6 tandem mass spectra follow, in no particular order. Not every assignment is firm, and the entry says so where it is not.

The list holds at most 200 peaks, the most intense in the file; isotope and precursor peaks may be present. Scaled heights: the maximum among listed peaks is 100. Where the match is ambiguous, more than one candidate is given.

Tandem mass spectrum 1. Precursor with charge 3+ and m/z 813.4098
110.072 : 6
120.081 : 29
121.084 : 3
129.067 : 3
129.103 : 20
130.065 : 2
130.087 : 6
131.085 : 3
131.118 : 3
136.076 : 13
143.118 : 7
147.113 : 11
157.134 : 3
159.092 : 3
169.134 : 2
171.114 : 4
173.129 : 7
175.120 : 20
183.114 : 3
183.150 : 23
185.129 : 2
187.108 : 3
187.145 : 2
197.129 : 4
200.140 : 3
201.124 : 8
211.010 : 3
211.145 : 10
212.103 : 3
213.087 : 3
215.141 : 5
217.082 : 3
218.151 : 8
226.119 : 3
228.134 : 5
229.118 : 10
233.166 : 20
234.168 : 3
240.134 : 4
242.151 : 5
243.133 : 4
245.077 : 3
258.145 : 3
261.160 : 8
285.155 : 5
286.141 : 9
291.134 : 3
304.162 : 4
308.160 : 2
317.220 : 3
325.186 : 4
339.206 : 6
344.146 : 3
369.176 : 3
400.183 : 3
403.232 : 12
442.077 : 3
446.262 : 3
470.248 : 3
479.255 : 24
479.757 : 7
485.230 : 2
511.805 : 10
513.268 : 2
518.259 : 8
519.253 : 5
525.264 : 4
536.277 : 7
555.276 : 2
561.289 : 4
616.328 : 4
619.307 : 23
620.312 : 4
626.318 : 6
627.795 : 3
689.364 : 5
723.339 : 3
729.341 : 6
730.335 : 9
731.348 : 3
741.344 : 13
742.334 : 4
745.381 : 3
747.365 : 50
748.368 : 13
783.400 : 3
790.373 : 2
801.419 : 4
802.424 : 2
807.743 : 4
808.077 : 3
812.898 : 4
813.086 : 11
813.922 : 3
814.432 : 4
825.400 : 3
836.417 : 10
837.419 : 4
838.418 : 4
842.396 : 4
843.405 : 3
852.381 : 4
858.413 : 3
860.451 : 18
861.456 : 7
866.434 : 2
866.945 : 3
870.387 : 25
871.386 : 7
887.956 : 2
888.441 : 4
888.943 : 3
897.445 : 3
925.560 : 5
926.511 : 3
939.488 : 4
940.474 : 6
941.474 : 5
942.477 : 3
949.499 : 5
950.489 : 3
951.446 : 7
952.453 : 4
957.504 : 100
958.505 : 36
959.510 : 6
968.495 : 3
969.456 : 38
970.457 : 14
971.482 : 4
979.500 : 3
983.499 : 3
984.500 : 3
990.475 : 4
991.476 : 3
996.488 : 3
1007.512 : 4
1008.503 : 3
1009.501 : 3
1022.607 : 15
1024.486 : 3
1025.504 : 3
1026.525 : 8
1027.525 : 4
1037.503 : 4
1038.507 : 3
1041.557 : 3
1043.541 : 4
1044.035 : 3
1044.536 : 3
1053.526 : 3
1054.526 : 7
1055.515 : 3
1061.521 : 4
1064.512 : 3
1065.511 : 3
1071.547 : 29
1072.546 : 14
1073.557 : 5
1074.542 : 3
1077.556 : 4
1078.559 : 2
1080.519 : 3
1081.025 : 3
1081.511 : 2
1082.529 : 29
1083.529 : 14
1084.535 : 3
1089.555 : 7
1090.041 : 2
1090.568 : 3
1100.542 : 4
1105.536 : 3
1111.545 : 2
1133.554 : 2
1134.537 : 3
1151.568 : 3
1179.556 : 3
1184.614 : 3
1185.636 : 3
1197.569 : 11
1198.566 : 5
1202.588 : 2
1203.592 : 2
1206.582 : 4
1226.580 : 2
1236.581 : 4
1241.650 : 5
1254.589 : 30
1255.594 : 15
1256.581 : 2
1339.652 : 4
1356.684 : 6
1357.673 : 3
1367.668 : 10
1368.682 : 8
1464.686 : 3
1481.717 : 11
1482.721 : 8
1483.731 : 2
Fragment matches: 175.120 (y1), 304.162 (y2), 403.232 (y3), 518.259 (y4), 619.307 (y5), 747.365 (y6), 860.451 (y7), 957.504 (y8), 479.255 (y8^2+), 1071.547 (y9), 536.277 (y9^2+), 1241.650 (y11), 1356.684 (y12), 200.140 (b2), 525.264 (b5), 626.318 (b6), 741.344 (b7), 870.387 (b8), 969.456 (b9), 485.230 (b9^2+), 1197.569 (b11), 1254.589 (b12), 627.795 (b12^2+), 1367.668 (b13), 1481.717 (b14), 730.335 (y6-17), 939.488 (y8-18), 940.474 (y8-17), 470.248 (y8-18^2+), 1054.526 (y9-17), 1339.652 (y12-17), 183.114 (b2-17), 723.339 (b7-18), 852.381 (b8-18), 951.446 (b9-18), 1065.511 (b10-17), 1179.556 (b11-18), 1236.581 (b12-18), 1464.686 (b14-17), 842.396 (a8), 143.118 (internal GL-28), 171.114 (internal GL), 183.150 (internal PI-28), 187.145 (internal IT-28), 197.129 (internal IT-18), 201.124 (internal DI-28), 211.145 (internal PI), 212.103 (internal NP), 215.141 (internal IT), 217.082 (internal TD), 228.134 (internal LN), 229.118 (internal DI), 242.151 (internal IQ), 245.077 (internal DE), 285.155 (internal GLN), 286.141 (internal LDG), 325.186 (internal LNP), 339.206 (internal PIQ), 344.146 (internal DEV), 400.183 (internal DGLN), 555.276 (internal PIQTD), 479.757 (y8^2+ isotope), 620.312 (y5 isotope), 748.368 (y6 isotope), 843.405 (a8 isotope), 861.456 (y7 isotope), 871.386 (b8 isotope), 941.474 (y8-17 isotope), 942.477 (y8-17 2nd isotope), 952.453 (b9-18 isotope), 958.505 (y8 isotope), 959.510 (y8 2nd isotope), 970.457 (b9 isotope), 1072.546 (y9 isotope), 1073.557 (y9 2nd isotope), 1198.566 (b11 isotope), 1255.594 (b12 isotope), 1368.682 (b13 isotope), 1482.721 (b14 isotope), 1483.731 (b14 2nd isotope)
Likeliest peptide: KAN(-17.03)DITDEVLDGLNPIQTDVER, probability 70%

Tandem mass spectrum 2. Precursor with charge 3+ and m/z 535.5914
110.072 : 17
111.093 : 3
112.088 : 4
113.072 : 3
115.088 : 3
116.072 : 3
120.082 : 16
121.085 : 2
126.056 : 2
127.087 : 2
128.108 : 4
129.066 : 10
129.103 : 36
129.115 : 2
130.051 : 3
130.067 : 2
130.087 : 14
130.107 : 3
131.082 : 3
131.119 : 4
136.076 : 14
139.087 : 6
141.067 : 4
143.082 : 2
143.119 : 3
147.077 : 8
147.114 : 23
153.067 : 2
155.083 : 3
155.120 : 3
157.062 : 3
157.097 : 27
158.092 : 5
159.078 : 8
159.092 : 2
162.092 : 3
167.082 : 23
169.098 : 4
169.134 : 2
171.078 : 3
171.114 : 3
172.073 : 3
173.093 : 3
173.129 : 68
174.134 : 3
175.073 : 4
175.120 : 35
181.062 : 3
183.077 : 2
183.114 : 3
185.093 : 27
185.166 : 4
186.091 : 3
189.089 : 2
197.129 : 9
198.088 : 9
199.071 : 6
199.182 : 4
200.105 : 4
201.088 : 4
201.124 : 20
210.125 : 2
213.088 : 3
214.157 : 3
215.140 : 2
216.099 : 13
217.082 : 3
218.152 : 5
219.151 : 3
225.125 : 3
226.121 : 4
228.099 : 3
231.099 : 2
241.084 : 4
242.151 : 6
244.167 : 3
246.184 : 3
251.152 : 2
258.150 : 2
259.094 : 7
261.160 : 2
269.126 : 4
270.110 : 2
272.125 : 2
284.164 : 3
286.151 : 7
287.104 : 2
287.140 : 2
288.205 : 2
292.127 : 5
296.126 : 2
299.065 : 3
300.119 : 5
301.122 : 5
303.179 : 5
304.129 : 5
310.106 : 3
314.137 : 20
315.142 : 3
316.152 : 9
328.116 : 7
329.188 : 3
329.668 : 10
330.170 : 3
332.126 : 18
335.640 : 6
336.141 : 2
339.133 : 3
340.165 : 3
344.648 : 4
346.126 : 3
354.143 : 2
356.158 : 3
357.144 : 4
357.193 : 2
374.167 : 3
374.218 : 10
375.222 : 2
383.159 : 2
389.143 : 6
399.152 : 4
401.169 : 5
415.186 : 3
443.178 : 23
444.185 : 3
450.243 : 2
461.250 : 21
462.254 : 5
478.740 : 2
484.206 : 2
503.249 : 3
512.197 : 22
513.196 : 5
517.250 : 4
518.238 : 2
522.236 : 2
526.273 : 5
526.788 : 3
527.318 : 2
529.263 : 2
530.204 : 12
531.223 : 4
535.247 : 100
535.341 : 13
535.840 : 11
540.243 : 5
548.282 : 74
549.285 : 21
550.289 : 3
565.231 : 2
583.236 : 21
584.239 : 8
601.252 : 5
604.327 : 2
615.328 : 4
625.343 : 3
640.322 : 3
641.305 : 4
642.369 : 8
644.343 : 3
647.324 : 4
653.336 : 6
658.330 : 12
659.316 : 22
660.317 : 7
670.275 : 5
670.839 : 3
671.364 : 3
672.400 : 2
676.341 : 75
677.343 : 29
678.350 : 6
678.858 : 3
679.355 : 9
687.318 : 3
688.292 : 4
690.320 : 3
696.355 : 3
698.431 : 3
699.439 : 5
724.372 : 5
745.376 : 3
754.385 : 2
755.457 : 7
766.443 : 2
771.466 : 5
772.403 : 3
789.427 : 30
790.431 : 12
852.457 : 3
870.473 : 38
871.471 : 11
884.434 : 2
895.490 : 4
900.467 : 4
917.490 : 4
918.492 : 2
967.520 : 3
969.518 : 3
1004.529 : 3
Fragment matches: 175.120 (y1), 303.179 (y2), 374.218 (y3), 461.250 (y4), 548.282 (y5), 676.341 (y6), 789.427 (y7), 917.490 (y8), 185.093 (b2), 314.137 (b3), 443.178 (b4), 601.252 (b6), 158.092 (y1-17), 286.151 (y2-17), 357.193 (y3-17), 658.330 (y6-18), 659.316 (y6-17), 329.668 (y6-18^2+), 772.403 (y7-17), 900.467 (y8-17), 450.243 (y8-18^2+), 167.082 (b2-18), 296.126 (b3-18), 512.197 (b5-18), 583.236 (b6-18), 670.275 (b7-18), 157.097 (a2), 415.186 (a4), 131.082 (internal SA-28), 141.067 (internal SA-18), 147.077 (internal SS-28), 157.062 (internal SS-18), 159.078 (internal SA), 173.093 (internal AE-28), 175.073 (internal SS), 183.077 (internal AE-18), 189.089 (internal ES-28), 198.088 (internal SQ-18), 199.071 (internal ES-18), 200.105 (internal AQ), 201.088 (internal AE), 214.157 (internal QI-28), 216.099 (internal SQ), 217.082 (internal ES), 231.099 (internal EE-28), 241.084 (internal EE-18), 242.151 (internal QI), 259.094 (internal EE), 328.116 (internal EES-18), 346.126 (internal EES), 374.167 (internal SASQ), 112.088 (immonium R-17), 129.115 (immonium R), 315.142 (b3 isotope), 330.170 (y6-18^2+ isotope), 375.222 (y3 isotope), 444.185 (b4 isotope), 462.254 (y4 isotope), 513.196 (b5-18 isotope), 549.285 (y5 isotope), 550.289 (y5 2nd isotope), 584.239 (b6-18 isotope), 660.317 (y6-17 isotope), 677.343 (y6 isotope), 678.350 (y6 2nd isotope), 790.431 (y7 isotope), 918.492 (y8 isotope)
Likeliest peptide: (+42.01)-AAEESASQIQSSAQR, probability 85%

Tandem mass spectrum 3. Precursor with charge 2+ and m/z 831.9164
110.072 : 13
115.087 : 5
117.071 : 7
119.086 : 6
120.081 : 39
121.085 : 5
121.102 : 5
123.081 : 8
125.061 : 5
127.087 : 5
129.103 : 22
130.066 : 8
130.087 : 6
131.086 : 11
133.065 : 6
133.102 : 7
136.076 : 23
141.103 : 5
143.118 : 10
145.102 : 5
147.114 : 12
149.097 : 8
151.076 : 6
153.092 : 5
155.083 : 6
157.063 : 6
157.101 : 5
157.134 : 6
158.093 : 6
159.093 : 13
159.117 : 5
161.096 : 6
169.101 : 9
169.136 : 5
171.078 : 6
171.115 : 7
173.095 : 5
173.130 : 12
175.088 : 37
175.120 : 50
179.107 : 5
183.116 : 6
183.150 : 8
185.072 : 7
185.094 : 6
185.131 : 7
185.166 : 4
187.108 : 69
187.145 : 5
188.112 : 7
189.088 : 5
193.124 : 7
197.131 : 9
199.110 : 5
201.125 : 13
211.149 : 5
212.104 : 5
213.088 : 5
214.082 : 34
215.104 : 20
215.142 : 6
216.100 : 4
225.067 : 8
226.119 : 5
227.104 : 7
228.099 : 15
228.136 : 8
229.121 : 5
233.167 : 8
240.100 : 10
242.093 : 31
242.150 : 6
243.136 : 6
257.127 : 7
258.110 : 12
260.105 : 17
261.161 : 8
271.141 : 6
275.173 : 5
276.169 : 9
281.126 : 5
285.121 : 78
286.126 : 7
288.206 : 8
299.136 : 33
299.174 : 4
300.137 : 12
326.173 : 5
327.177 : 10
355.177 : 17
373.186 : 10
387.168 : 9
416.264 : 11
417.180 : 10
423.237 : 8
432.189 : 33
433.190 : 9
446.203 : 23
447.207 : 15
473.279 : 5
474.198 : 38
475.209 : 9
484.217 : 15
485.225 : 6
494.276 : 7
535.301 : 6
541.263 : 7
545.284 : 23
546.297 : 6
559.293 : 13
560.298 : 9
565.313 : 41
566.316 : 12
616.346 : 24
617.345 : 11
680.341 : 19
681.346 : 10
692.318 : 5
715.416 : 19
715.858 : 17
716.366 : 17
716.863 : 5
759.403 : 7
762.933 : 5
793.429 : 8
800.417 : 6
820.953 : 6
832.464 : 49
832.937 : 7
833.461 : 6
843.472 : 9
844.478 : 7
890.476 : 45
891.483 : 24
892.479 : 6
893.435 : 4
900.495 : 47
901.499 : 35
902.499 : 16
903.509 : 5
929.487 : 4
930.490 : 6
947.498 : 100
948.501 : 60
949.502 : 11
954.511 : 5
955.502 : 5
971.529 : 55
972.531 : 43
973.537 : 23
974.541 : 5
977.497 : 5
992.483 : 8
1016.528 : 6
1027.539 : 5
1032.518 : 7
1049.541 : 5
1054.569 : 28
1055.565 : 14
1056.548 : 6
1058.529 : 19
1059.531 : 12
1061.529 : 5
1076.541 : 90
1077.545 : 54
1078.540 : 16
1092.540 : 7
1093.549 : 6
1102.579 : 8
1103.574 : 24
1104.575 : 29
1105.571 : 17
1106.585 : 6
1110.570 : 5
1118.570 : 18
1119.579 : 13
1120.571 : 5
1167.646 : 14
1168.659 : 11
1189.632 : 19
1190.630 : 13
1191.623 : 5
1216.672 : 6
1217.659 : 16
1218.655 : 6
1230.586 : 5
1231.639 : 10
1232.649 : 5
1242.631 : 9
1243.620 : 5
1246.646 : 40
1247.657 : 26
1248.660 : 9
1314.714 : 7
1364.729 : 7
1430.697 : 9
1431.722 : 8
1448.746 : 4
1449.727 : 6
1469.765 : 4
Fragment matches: 175.120 (y1), 288.206 (y2), 416.264 (y3), 616.346 (y5), 715.416 (y6), 843.472 (y7), 900.495 (y8), 971.529 (y9), 1118.570 (y10), 1231.639 (y11), 157.063 (b2), 214.082 (b3), 285.121 (b4), 432.189 (b5), 692.318 (b7), 158.093 (y1-17), 954.511 (y9-17), 1054.569 (y10-64), 1167.646 (y11-64), 1314.714 (y12-64), 257.127 (a4), 299.174 (internal QVA), 120.081 (immonium F), 121.085 (immonium F isotope), 286.126 (b4 isotope), 433.190 (b5 isotope), 617.345 (y5 isotope), 844.478 (y7 isotope), 901.499 (y8 isotope), 902.499 (y8 2nd isotope), 903.509 (y8 3rd isotope), 972.531 (y9 isotope), 973.537 (y9 2nd isotope), 974.541 (y9 3rd isotope), 1055.565 (y10-64 isotope), 1119.579 (y10 isotope), 1168.659 (y11-64 isotope), 1232.649 (y11 isotope)
Likeliest peptide: (+27.99)-AGGAFLM(+15.99)AGQVAEQLR, probability 85%

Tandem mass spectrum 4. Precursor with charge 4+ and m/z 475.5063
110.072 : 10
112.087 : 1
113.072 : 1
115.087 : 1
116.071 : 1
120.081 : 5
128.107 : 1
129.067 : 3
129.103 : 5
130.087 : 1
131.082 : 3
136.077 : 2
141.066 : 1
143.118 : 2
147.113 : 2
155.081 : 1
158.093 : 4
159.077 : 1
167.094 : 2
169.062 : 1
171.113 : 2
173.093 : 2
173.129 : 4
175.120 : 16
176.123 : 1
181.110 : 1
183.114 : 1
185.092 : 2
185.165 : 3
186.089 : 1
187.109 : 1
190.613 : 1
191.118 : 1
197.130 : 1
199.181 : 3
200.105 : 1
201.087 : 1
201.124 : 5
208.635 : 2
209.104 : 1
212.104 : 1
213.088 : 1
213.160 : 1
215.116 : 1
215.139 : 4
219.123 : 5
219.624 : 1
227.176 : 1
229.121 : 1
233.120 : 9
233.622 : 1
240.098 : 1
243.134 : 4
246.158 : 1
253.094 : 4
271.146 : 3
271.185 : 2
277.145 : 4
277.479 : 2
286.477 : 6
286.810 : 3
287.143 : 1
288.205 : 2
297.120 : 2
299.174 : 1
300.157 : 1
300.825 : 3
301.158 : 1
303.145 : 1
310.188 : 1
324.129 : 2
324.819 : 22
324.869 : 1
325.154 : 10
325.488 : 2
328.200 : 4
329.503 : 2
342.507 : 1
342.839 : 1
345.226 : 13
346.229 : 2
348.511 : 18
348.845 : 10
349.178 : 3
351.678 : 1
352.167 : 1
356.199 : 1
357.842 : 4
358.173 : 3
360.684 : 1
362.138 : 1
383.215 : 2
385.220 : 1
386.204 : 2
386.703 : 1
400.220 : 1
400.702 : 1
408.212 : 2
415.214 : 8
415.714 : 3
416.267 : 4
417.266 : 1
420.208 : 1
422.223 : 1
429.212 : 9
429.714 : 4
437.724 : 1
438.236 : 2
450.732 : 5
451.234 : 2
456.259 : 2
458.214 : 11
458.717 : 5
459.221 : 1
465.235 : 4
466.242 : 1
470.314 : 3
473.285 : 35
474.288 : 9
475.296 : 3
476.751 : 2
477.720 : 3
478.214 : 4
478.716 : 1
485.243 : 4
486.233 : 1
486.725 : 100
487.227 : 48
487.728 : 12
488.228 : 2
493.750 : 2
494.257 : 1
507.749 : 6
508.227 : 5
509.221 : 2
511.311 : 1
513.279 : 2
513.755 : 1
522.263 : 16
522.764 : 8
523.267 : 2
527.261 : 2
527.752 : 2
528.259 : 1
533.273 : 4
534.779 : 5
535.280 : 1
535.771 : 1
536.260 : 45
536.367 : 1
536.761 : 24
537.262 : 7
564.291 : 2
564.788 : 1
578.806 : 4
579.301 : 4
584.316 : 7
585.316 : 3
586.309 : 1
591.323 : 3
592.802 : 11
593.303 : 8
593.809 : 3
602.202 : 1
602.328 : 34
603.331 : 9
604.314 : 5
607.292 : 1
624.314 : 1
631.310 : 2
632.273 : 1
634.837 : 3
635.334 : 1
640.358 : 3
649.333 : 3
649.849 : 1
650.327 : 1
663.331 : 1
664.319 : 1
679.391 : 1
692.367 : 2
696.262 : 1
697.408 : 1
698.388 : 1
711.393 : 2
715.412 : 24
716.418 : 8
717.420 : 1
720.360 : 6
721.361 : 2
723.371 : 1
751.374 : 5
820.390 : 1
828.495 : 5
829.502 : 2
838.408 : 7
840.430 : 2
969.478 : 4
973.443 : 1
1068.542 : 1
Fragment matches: 175.120 (y1), 288.205 (y2), 345.226 (y3), 416.267 (y4), 208.635 (y4^2+), 473.285 (y5), 602.328 (y6), 715.412 (y7), 828.495 (y8), 465.235 (b4), 233.120 (b4^2+), 720.360 (b7), 360.684 (b7^2+), 429.212 (b8^2+), 286.477 (b8^3+), 486.725 (b9^2+), 324.819 (b9^3+), 536.260 (b10^2+), 357.842 (b10^3+), 592.802 (b11^2+), 158.093 (y1-17), 328.200 (y3-17), 456.259 (y5-17), 584.316 (y6-18), 697.408 (y7-18), 698.388 (y7-17), 631.310 (b6-18), 351.678 (b7-18^2+), 352.167 (b7-17^2+), 420.208 (b8-18^2+), 477.720 (b9-18^2+), 478.214 (b9-17^2+), 527.752 (b10-17^2+), 692.367 (a7), 129.067 (internal GA), 131.082 (internal SA-28), 141.066 (internal SA-18), 143.118 (internal GL-28), 159.077 (internal SA), 171.113 (internal GL), 181.110 (internal AH-28), 185.092 (internal PS), 185.165 (internal VI-28), 186.089 (internal GAG), 199.181 (internal IL-28), 209.104 (internal AH), 213.160 (internal VI), 215.139 (internal LE-28), 227.176 (internal IL), 243.134 (internal LE), 253.094 (internal HD), 299.174 (internal GAGL), 300.157 (internal LEG), 324.129 (internal AHD), 408.212 (internal GRH(+57.02)), 535.280 (internal RH(+57.02)PS), 110.072 (immonium H), 112.087 (immonium R-17), 176.123 (y1 isotope), 233.622 (b4^2+ isotope), 286.810 (b8^3+ isotope), 287.143 (b8^3+ 2nd isotope), 325.154 (b9^3+ isotope), 325.488 (b9^3+ 2nd isotope), 346.229 (y3 isotope), 358.173 (b10^3+ isotope), 417.266 (y4 isotope), 429.714 (b8^2+ isotope), 466.242 (b4 isotope), 474.288 (y5 isotope), 475.296 (y5 2nd isotope), 478.716 (b9-17^2+ isotope), 487.227 (b9^2+ isotope), 487.728 (b9^2+ 2nd isotope), 488.228 (b9^2+ 3rd isotope), 536.761 (b10^2+ isotope), 537.262 (b10^2+ 2nd isotope), 585.316 (y6-18 isotope), 593.303 (b11^2+ isotope), 593.809 (b11^2+ 2nd isotope), 603.331 (y6 isotope), 716.418 (y7 isotope), 717.420 (y7 2nd isotope), 721.361 (b7 isotope), 829.502 (y8 isotope)
Likeliest peptide: GGRH(+57.02)PSAHDVILEGAGLR, probability 50% / (+57.02)-GGRHPSAHDVILEGAGLR, probability 25%
Too few site-determining ions to place the modification firmly.

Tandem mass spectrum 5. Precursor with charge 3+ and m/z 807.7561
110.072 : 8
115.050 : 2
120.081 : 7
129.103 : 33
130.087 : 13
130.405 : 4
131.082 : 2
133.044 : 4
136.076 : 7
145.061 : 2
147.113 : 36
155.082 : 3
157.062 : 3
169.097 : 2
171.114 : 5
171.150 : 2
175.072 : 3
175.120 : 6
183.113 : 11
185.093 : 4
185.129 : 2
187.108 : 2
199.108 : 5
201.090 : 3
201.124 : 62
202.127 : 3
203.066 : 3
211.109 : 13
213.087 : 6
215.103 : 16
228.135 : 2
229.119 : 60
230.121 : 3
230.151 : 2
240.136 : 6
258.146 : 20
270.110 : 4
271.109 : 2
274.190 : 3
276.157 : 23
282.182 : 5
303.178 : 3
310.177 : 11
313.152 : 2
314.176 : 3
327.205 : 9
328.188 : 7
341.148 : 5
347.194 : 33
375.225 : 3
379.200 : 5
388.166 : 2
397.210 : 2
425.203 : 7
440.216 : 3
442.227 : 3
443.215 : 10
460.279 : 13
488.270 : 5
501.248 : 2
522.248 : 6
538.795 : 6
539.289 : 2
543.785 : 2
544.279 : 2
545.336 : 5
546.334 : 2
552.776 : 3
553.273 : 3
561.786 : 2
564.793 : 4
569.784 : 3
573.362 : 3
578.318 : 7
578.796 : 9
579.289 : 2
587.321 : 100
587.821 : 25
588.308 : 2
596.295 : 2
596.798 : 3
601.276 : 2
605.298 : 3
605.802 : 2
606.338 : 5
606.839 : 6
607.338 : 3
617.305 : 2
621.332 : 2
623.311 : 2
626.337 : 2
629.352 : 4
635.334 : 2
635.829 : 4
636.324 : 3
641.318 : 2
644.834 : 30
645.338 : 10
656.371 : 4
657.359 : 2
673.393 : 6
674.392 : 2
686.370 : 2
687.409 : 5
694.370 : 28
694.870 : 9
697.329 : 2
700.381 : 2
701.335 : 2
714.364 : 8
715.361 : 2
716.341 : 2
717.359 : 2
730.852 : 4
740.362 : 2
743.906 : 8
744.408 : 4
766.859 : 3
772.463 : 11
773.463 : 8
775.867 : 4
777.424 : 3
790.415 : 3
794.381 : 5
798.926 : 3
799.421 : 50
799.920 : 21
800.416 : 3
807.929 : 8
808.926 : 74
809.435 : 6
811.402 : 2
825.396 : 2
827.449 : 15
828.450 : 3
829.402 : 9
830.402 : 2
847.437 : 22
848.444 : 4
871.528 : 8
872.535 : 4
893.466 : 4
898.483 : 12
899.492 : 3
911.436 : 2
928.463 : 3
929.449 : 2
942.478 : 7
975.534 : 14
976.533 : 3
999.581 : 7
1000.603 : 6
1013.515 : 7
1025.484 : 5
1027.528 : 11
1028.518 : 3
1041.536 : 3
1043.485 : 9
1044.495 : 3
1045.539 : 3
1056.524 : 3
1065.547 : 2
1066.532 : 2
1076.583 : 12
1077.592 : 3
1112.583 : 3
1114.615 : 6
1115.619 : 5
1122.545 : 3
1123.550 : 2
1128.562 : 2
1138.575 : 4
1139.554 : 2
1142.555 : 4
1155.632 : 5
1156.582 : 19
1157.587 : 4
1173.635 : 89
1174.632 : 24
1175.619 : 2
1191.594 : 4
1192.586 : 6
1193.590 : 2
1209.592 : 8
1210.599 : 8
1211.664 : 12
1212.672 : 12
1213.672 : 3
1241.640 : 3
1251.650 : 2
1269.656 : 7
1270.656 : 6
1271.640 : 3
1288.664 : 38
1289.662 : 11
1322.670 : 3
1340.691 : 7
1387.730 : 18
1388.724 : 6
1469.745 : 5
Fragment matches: nothing assigned
Likeliest peptide: none found

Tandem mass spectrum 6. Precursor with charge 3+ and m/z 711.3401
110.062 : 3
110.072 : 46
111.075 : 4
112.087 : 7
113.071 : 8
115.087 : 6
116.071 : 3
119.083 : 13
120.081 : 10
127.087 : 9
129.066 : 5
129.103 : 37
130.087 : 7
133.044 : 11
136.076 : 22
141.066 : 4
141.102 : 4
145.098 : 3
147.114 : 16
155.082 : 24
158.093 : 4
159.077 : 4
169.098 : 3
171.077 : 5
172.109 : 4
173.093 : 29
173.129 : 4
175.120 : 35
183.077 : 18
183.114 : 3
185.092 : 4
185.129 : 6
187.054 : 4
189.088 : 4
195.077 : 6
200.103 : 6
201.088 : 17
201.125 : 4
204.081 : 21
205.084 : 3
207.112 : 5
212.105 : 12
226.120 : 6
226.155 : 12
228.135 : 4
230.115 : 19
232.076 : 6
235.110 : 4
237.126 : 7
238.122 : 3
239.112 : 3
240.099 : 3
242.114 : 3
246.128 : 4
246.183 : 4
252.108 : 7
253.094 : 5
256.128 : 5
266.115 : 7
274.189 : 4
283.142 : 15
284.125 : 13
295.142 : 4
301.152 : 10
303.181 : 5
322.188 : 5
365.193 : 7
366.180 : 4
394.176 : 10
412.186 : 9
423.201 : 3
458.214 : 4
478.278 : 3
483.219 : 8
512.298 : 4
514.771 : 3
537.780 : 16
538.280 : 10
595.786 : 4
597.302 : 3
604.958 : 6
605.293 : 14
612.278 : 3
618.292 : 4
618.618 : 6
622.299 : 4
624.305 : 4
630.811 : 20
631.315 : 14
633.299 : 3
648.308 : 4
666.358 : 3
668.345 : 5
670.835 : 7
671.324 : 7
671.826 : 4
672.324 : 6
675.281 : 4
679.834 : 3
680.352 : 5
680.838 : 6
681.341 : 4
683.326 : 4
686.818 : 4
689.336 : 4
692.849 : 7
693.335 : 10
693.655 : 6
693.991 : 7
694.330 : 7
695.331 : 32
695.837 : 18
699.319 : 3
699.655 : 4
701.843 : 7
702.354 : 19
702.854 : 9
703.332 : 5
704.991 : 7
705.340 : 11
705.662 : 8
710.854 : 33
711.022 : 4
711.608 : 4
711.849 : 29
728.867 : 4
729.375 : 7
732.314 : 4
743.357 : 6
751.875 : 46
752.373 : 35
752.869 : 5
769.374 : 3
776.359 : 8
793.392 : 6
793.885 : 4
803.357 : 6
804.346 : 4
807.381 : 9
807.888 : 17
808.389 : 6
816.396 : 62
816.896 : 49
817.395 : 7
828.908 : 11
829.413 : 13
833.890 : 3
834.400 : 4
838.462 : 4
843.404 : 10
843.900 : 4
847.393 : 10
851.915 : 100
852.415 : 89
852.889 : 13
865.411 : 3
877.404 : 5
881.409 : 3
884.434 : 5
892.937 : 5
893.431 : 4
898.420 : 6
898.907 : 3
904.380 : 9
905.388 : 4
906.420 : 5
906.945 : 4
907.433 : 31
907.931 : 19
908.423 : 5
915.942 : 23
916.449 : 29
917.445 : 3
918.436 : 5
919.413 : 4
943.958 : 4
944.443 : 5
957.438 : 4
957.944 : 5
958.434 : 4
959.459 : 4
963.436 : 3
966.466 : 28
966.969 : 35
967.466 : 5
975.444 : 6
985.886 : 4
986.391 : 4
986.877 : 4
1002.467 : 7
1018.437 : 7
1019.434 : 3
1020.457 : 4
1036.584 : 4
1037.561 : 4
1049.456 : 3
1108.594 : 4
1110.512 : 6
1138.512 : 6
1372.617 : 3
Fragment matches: 175.120 (y1), 668.345 (y5), 918.436 (y7), 537.780 (y8^2+), 630.811 (y10^2+), 695.331 (y11^2+), 751.875 (y12^2+), 816.396 (y13^2+), 851.915 (y14^2+), 915.942 (y15^2+), 966.466 (y16^2+), 201.088 (b2), 743.357 (b7), 158.093 (y1-17), 622.299 (y10-17^2+), 1372.617 (y11-17), 686.818 (y11-17^2+), 807.381 (y13-18^2+), 807.888 (y13-17^2+), 843.404 (y14-17^2+), 906.945 (y15-18^2+), 907.433 (y15-17^2+), 957.944 (y16-17^2+), 183.077 (b2-18), 284.125 (b3-18), 412.186 (b4-18), 483.219 (b5-18), 173.093 (a2), 705.340 (parent-18^3+), 705.662 (parent-17^3+), 172.109 (internal QA-28), 200.103 (internal QA), 212.105 (internal TQ-18), 230.115 (internal TQ), 253.094 (internal HS(+27.99)), 283.142 (internal ATQ-18), 301.152 (internal ATQ), 366.180 (internal HS(+27.99)L), 110.072 (immonium H), 112.087 (immonium R-17), 136.076 (immonium Y), 111.075 (immonium H isotope), 538.280 (y8^2+ isotope), 631.315 (y10^2+ isotope), 695.837 (y11^2+ isotope), 752.373 (y12^2+ isotope), 752.869 (y12^2+ 2nd isotope), 808.389 (y13-17^2+ isotope), 816.896 (y13^2+ isotope), 817.395 (y13^2+ 2nd isotope), 843.900 (y14-17^2+ isotope), 852.415 (y14^2+ isotope), 907.931 (y15-17^2+ isotope), 916.449 (y15^2+ isotope), 966.969 (y16^2+ isotope), 967.466 (y16^2+ 2nd isotope)
Likeliest peptide: EATQAEIEADRSYQHS(+27.99)LR, probability 75% / EATQAEIEADRS(+27.99)YQHSLR, probability 10%
Too few site-determining ions to place the modification firmly.

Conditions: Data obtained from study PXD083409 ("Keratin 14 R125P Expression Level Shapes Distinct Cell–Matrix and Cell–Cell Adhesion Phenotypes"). The biological source of the sample is Homo sapiens. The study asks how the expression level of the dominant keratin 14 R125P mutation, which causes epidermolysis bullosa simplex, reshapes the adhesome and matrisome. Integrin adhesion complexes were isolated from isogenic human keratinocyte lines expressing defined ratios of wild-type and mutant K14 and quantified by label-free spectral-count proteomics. The proteins had been digested by trypsin. Spectrometer: Q Exactive HF.